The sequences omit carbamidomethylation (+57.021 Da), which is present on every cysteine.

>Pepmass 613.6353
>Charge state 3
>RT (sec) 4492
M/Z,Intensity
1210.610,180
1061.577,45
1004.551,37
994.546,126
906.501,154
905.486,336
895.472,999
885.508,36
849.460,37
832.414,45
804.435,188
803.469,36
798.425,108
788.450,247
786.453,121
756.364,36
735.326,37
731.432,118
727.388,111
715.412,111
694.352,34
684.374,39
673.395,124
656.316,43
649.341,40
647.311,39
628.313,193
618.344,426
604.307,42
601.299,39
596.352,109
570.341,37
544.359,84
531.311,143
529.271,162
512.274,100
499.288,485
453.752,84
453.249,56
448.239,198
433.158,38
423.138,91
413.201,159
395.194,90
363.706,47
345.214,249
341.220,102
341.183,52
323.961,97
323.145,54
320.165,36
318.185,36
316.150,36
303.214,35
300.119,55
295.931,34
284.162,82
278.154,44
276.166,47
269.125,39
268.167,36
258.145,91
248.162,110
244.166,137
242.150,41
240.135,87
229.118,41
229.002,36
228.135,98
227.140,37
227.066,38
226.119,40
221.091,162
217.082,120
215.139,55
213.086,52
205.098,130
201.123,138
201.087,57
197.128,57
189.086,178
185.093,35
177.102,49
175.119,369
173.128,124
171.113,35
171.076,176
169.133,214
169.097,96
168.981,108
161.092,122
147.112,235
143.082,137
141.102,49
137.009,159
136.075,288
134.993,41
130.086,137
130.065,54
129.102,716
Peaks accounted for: 175.119 [y1 +R] | 276.166 [y2 +T] | 628.313 [y5 +SQH] | 727.388 [y6 +V] | 798.425 [y7 +A] | 895.472 [y8 +P] | 448.239 [y8^2] | 994.546 [y9 +V] | 1210.610 [y11 +SE] | 189.086 [b2 +ST] | 433.158 [b4 +ED] | 171.076 [b2-H2O] | 300.119 [b3-H2O] | 161.092 [a2] | 240.135 [int(AVS-H2O)] | 258.145 [int(AVS)] | 268.167 [int(VPA)] | 284.162 [int(PVS)] | 316.150 [int(VSE)] | 413.201 [int(PVSE)] | 512.274 [int(PVSEV)]
Best candidate: STEDPVSEVPAVSQHTR (0.99)
Modified residues: none; Precursor mass error: +1.9 ppm; Bonds covered: 10 of 16
Looks chimeric with: YGVTMEQIKR, 2+, precursor 612.82. Ions: 221.091 [b2] | 303.214 [y2] | 544.359 [y4] | 673.395 [y5] | 804.435 [y6] | 905.486 [y7] | 1004.551 [y8] | 1061.577 [y9]

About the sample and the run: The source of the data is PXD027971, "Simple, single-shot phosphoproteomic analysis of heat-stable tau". The study covers Macaca mulatta and Rattus norvegicus. Sample conditions: material: dorsolateral prefrontal cortex; time: 28.6 years of age; age group: aged; extract: heat-stable fraction, total lysate (unenriched). Digest: trypsin. Acquired on Q Exactive.